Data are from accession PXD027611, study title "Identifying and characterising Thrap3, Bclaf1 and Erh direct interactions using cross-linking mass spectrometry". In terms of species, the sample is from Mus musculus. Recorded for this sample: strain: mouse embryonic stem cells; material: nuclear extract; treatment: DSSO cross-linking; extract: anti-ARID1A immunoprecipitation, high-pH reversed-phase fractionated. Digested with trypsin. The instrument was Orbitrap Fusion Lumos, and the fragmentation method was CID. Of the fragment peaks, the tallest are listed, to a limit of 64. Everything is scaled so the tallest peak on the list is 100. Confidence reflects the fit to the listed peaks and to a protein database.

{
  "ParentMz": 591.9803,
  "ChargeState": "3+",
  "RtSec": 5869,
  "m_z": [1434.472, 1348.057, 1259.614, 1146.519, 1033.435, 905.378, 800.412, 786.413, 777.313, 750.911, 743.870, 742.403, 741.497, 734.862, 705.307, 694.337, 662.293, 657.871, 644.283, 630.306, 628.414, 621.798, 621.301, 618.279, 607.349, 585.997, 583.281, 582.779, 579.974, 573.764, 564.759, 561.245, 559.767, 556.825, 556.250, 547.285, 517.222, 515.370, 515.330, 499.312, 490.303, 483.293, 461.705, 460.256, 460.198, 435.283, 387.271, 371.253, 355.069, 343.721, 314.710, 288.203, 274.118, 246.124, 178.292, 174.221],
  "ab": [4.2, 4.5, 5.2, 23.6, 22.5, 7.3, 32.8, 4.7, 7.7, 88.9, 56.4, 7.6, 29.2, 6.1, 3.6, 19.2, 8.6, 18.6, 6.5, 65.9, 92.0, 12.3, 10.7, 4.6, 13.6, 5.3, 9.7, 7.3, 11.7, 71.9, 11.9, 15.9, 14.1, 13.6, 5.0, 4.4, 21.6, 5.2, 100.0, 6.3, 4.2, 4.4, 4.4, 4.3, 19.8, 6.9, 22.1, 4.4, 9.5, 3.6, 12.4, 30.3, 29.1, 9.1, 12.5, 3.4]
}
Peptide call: SWWTTDQQLIQVIR, probability 0.99
Modifications: none
Calculated mass: 1772.9210 Da
Error: -1.1 ppm
Intensity explained: 58%
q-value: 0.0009
Protein: Cleavage and polyadenylation specificity factor subunit 7 (Cpsf7, Q8BTV2)
Protein's organism: Mus musculus
Measured neutral mass: 1772.919 Da
Specificity: one end was not made by the enzyme
Order not shown by the fragments: S1-W2, I13-R14
Interpreted peaks: y4 515.330; y5 628.414; y12^2 750.911; y2 288.203; y6 741.497; b2 274.118; b9 1146.519; b8 1033.435; y3 387.271; b3 460.198; y11^2 657.871; b4 561.245; y9^2 556.825; y10^2 607.349; y5^2 314.710; a2 246.124; b5 662.293; b6 777.313; y12-NH3^2 742.403; b7 905.378; y7^2 435.283; b5-H2O 644.283; y8^2 499.312; b10 1259.614; internal QQLI 483.293; y6^2 371.253